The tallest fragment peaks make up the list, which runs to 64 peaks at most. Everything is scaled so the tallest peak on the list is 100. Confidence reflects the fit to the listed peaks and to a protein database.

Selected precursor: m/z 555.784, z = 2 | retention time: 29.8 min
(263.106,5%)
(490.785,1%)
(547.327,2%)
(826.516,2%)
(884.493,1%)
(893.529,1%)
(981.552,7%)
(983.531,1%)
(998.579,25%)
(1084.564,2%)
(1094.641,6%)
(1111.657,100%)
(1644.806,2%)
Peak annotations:
- y2 +PM[+15.9949], 263.11
Candidate peptides: {"APISHIQTPM[+15.9949]": "uncertain"}
Neutral mass: 1109.553 Da

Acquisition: Organism: Homo sapiens. Cryomilled cell lysis, HLA-I immunoaffinity purification with W6/32, acid elution, RP-HPLC fractionation pooled into 9 pools, iRT peptides spiked; DDA LC-MS/MS on Q Exactive Plus. Experimental condition: strain: C1R.B*07:02; material: B-lymphoblastoid cells; genotype: transfected with HLA-B*07:02; treatment: uninfected; extract: HLA class I peptides immunopurified with W6/32 antibody; fraction: pool 4. The peptides were measured without protease digestion.